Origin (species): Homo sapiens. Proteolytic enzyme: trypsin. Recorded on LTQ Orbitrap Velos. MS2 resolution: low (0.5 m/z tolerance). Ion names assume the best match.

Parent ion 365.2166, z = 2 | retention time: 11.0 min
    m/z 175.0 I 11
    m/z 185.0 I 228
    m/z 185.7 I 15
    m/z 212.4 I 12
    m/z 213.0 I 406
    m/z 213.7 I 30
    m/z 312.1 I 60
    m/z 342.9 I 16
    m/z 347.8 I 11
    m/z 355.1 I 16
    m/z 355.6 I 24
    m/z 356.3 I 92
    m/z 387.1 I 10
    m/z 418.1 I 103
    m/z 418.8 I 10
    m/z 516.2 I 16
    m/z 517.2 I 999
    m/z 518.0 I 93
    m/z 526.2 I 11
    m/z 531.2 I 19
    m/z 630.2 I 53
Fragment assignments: 517.2 is y5, 630.2 is y6, 213.0 is b2, 185.0 is a2, 356.3 is precursor-H2O++, 518.0 is y5 isotope
Likeliest peptide: VLEAAAR
Est. probability: 80%
Neutral mass: 728.419 Da